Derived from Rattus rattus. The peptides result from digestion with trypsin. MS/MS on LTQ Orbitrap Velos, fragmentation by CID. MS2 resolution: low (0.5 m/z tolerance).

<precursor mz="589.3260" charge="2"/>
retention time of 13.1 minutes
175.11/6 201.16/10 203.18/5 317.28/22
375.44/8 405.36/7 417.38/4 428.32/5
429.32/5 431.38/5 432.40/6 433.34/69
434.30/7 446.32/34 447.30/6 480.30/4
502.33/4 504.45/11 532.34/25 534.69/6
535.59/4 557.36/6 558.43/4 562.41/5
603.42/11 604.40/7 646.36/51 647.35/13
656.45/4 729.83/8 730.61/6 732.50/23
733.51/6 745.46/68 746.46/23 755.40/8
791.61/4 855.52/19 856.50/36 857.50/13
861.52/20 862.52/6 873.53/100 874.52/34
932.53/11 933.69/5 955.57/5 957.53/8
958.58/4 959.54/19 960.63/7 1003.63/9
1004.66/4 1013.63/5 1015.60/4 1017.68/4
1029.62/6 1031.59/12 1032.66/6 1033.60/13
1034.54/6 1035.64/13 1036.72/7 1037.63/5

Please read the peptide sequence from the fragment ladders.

Given a precursor m/z of 589.3260 and a charge of 2+, the neutral mass equals 1176.637 Da.

Start at 19.018 (water plus a proton) and follow the y series from the C-terminus:
y1 175.11: +156.09 = R
y3 317.28: +142.17 = maybe A + A
y4 446.32: +129.04 = E
y6 646.36: +200.04 = tentatively A + E, or L/I + S, or T + V, order unknown
y7 745.46: +99.10 = V
Step from the last y ion to MH+: 432.18 = Q with the terminal +304.21

b series, read from the N-terminus, beginning at a proton (1.007):
b1 433.34: +432.33 = Q with the terminal +304.21
b2 532.34: +99.00 = V
b3 603.42: +71.08 = A
b4 732.50: +129.08 = E
b5 861.52: +129.02 = E
b6 932.53: +71.01 = A
b7 1003.63: +71.10 = A
Gap from the last b ion to MH+ - H2O: 156.00 = R

The peptide in the match is [+304.2054]-QVAEEAAR, at 1176.641 Da by calculation.

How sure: 99%
Peak labels:
* 175.11 = y(1)
* 317.28 = y(3)
* 446.32 = y(4)
* 646.36 = y(6)
* 745.46 = y(7)
* 433.34 = b(1)
* 532.34 = b(2)
* 603.42 = b(3)
* 732.50 = b(4)
* 861.52 = b(5)
* 932.53 = b(6)
* 1003.63 = b(7)
* 428.32 = y(4)-18
* 557.36 = y(5)-18
* 405.36 = a(1)
* 504.45 = a(2)
* 434.30 = b(1) M+1
* 447.30 = y(4) M+1
* 647.35 = y(6) M+1
* 733.51 = b(4) M+1
* 746.46 = y(7) M+1
* 862.52 = b(5) M+1
* 933.69 = b(6) M+1
* 1004.66 = b(7) M+1